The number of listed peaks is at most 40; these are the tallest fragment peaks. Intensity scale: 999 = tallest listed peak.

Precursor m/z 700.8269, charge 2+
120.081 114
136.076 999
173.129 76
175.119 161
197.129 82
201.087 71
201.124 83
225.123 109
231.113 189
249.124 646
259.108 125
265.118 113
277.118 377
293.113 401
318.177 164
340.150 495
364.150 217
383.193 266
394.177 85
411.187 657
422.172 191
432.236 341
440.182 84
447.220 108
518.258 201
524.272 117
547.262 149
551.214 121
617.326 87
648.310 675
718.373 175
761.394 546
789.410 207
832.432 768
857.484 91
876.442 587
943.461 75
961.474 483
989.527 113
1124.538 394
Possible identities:
1. EFYEAITDWAR [99%]
PTMs: none
Calculated mass: 1399.6408 Da
Matched intensity: 64%
Bond coverage: 8 of 10
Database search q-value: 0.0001
Organism: Synechocystis sp.
Peak annotations:
m/z 175.119: y1 +R
m/z 432.236: y3 +WA
m/z 547.262: y4 +D
m/z 648.310: y5 +T
m/z 761.394: y6 +I
m/z 832.432: y7 +A
m/z 961.474: y8 +E
m/z 1124.538: y9 +Y
m/z 277.118: b2 +EF
m/z 440.182: b3 +Y
m/z 943.461: y8-H2O
m/z 259.108: b2-H2O
m/z 422.172: b3-H2O
m/z 551.214: b4-H2O
m/z 249.124: a2
m/z 201.087: int. EA
m/z 265.118: int. YE-CO
m/z 293.113: int. YE
m/z 364.150: int. YEA
m/z 120.081: Imm-F
m/z 136.076: Imm-Y

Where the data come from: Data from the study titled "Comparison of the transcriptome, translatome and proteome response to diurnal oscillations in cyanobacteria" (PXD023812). In terms of species, the sample is from Synechocystis sp. PCC 6803 substr. GT-I. Experimental condition: strain: PCC 6803 substrain GT-I; material: cells; medium: BG-11; setting: turbidostat photobioreactor, artificial day-night light regime, 7% CO2. Proteins were cut into peptides with trypsin. Fragmentation by HCD; spectra measured on Q Exactive HF.